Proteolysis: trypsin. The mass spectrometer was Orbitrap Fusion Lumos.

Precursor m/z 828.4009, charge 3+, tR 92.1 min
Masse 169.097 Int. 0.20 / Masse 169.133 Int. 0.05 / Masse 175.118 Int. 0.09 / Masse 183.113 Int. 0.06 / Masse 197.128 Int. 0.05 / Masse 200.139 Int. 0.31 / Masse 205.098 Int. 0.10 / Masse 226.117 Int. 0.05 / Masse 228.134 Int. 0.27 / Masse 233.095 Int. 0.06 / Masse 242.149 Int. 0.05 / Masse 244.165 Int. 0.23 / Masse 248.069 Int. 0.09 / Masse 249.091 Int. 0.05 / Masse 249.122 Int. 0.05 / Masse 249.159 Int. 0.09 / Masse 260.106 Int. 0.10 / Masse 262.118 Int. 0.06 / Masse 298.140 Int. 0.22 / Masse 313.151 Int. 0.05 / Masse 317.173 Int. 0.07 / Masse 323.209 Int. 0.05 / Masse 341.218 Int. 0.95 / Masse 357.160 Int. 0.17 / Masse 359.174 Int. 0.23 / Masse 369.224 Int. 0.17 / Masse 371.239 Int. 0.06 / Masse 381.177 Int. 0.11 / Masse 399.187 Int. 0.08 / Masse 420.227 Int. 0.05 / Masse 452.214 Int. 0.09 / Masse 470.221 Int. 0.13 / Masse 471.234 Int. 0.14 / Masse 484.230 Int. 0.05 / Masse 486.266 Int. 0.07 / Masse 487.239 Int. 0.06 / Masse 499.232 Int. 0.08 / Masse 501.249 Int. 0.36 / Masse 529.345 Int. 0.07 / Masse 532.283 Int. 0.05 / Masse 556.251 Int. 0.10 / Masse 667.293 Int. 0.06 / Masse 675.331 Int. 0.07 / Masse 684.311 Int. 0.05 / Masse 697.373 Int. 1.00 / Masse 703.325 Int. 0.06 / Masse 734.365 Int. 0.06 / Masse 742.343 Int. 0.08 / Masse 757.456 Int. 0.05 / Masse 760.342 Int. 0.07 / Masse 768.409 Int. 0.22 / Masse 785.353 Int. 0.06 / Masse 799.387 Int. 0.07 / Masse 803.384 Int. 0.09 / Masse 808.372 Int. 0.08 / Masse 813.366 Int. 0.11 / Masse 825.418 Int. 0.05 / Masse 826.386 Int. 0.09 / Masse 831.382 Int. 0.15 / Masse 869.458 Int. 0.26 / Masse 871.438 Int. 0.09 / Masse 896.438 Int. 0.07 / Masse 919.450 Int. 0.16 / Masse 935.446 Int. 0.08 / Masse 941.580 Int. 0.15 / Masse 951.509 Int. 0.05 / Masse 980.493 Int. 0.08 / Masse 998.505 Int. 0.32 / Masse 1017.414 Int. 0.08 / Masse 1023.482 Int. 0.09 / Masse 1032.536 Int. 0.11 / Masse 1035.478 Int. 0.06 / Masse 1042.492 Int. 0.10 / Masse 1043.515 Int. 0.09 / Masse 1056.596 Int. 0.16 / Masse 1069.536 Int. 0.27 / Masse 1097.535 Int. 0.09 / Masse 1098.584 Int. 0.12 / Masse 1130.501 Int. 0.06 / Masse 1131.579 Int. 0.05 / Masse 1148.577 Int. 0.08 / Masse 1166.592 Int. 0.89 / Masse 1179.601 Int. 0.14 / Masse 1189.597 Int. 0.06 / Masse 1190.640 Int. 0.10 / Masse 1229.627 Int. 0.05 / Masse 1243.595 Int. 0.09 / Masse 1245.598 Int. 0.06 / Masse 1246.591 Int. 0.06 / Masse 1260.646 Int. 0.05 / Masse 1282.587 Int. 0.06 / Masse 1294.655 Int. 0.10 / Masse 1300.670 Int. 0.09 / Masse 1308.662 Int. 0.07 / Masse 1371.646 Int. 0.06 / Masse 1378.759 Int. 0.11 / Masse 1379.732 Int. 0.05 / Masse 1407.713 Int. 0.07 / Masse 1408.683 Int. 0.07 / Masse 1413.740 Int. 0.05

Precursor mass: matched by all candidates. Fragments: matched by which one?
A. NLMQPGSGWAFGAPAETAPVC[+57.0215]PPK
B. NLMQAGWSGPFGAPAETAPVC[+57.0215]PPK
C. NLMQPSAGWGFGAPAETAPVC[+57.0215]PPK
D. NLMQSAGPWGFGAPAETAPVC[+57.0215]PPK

Candidate C: NLMQPSAGWGFGAPAETAPVC[+57.0215]PPK. Compare the matched b and y ions: 16 for A, 15 for B, 18 for C and 16 for D.

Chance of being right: 0.99
Labelled peaks: 244.165 = y(2) +PK, 341.218 = y(3) +P, 501.249 = y(4) +C[+57.0215], 697.373 = y(6) +PV, 768.409 = y(7) +A, 869.458 = y(8) +T, 998.505 = y(9) +E, 1069.536 = y(10) +A, 1166.592 = y(11) +P, 1294.655 = y(13) +GA, 871.438 = y(17)²⁺, 228.134 = b(2) +NL, 359.174 = b(3) +M, 487.239 = b(4) +Q, 742.343 = b(7) +PSA, 799.387 = b(8) +G, 1042.492 = b(10) +WG, 1246.591 = b(12) +FG, 323.209 = y(3)-H2O, 484.230 = y(4)-NH3, 980.493 = y(9)-H2O, 1148.577 = y(11)-H2O, 200.139 = a(2), 169.097 = internal AP, 169.133 = internal PV-CO, 197.128 = internal PV, 205.098 = internal GF, 226.117 = internal QP, 260.106 = internal MQ, 262.118 = internal GFG, 298.140 = internal PAE, 313.151 = internal QPS, 357.160 = internal MQP, 399.187 = internal PAET, 499.232 = internal PSAGW, 556.251 = internal PSAGWG